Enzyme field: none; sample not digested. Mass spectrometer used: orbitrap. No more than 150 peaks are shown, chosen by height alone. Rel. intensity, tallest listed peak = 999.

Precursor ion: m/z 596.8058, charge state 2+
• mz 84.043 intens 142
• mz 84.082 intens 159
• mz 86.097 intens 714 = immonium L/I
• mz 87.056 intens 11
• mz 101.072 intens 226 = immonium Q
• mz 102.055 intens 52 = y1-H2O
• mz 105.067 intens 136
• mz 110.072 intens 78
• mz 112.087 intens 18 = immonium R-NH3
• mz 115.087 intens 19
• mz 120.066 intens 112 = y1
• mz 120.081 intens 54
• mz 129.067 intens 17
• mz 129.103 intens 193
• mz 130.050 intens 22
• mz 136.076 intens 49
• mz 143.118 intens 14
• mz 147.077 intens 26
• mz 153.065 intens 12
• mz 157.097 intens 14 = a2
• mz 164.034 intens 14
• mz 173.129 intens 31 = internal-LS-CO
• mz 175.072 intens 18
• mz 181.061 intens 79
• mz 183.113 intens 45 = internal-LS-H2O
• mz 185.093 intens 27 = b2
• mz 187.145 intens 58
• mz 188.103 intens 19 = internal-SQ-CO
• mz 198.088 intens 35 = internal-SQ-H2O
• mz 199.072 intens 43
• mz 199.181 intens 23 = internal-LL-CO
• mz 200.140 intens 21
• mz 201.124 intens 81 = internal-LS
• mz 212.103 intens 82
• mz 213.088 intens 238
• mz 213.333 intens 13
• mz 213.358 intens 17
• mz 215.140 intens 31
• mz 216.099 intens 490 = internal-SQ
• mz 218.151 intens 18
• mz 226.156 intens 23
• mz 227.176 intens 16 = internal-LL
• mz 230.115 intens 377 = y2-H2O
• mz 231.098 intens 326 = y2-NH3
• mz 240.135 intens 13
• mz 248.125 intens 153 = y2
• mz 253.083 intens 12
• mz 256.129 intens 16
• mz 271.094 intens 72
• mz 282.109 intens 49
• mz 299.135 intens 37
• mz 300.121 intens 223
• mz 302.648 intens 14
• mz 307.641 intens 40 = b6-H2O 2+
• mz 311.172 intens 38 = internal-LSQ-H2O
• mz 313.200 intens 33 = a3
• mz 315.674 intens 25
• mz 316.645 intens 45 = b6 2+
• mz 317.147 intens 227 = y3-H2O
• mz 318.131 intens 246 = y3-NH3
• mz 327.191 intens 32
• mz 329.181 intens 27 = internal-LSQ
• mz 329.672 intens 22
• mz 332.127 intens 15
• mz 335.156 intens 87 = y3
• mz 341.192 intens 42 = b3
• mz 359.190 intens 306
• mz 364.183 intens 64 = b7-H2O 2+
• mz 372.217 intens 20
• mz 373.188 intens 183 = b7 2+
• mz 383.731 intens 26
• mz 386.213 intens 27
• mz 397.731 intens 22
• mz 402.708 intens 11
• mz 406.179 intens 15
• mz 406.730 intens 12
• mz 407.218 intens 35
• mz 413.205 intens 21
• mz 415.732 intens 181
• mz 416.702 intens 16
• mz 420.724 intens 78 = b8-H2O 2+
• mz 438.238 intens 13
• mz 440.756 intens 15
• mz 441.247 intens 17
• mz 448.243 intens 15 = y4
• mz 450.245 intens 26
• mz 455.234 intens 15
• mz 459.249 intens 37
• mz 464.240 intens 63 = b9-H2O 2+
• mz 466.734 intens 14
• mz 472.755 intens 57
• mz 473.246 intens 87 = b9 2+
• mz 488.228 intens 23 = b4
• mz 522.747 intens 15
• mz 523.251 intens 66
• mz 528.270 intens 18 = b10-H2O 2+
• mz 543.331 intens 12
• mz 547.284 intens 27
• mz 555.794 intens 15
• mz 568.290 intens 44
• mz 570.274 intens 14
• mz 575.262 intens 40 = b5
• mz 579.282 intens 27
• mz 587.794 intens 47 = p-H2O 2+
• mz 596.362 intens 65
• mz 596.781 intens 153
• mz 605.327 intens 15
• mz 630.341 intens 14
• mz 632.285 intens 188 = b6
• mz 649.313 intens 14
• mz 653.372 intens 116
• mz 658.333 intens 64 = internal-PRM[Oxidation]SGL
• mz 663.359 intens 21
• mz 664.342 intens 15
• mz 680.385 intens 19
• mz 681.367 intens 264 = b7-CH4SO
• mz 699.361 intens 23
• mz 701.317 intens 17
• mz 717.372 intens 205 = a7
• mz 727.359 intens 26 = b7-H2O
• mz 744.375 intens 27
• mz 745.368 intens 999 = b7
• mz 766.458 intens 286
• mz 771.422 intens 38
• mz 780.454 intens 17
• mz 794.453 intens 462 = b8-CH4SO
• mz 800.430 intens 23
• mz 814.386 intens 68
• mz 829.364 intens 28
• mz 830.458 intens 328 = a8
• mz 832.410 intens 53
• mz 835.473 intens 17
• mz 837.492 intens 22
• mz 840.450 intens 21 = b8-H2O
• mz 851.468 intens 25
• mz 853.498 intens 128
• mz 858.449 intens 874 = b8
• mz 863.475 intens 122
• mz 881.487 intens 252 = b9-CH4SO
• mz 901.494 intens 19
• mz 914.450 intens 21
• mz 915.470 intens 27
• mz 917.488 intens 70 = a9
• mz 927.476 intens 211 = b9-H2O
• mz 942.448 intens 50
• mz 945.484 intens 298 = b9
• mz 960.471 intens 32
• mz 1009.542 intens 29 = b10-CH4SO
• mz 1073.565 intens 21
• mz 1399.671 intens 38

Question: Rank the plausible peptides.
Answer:
1. SPRM[Oxidation]SGLLSQT: secure, 99%